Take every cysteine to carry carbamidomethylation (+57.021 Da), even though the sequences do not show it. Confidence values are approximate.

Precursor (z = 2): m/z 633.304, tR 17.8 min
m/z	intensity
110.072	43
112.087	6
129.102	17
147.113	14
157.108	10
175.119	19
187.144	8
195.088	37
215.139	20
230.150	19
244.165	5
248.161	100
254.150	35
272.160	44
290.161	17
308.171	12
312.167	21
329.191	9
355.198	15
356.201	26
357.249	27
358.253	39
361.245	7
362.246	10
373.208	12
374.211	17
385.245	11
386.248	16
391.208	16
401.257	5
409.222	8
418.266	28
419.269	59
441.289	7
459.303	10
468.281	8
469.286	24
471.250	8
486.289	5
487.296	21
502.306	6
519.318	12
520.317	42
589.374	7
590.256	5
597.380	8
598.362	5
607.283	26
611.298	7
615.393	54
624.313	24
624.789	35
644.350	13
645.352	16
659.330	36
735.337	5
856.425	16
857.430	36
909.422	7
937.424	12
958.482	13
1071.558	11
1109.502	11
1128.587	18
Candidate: RTYADAGMAPGR (confidence 90%)
Matched intensity: 16%; Cleavages seen: 5 of 11; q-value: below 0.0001; From protein: Methyltransferase (O-methyltransferase) (FRAAL6092, Q0RCV8); Residues: 100-111
Annotation: 659.330 -> y7, 624.789 -> parent-NH3++, 607.283 -> b5, 312.167 -> y3-NH3, 175.119 -> y1, 937.424 -> b9, 1109.502 -> y11, 157.108 -> y1-H2O, 329.191 -> y3, 909.422 -> a9, 112.087 -> immonium R-NH3, 735.337 -> b7, 590.256 -> b5-NH3
Probable second peptide in the scan: HGLTPDGQVGQR/2 at m/z 632.82, with 195.088 -> b2, 308.171 -> b3, 409.222 -> b4, 644.350 -> y6, 856.425 -> y8

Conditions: Taxon: Frankia alni ACN14a. Sample details: strain: ACN14a. Proteolysis: trypsin. Data were collected on Q Exactive.